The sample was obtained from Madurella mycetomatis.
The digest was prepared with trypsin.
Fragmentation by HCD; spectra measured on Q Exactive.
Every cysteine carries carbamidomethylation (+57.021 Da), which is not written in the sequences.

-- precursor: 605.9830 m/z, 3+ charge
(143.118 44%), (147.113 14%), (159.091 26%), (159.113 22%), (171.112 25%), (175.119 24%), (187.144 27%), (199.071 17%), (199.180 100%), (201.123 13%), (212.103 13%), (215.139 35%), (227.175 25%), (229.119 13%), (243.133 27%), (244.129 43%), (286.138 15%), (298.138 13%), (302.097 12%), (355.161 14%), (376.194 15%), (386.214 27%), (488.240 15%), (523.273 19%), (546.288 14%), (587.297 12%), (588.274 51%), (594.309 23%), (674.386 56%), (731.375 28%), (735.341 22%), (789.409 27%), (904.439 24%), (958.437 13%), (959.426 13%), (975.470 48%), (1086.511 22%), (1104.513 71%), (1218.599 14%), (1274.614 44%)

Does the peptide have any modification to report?
No modification to report.

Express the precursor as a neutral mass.
Multiplying (m/z − 1.00728) by 3 gives a neutral mass of 1814.927 Da.

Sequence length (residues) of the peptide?
16 residues in total.

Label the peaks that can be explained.
y1 +K 147.113; y5 674.386; y6 +D 789.409; y7 +D 904.439; y8 +A 975.470; y8^2+ 488.240; y9 +E 1104.513; y11 +GI 1274.614; b2 +LL 227.175; y8-17 958.437; y9-18 1086.511; a2 199.180; int GI-28 143.118; int GI 171.112; int LE-28 215.139; int LE 243.133; int SVG 244.129; int ADD 302.097

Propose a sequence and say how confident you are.
LLESVGIEADDERLEK - 99%

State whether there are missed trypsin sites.
1 altogether: after R13.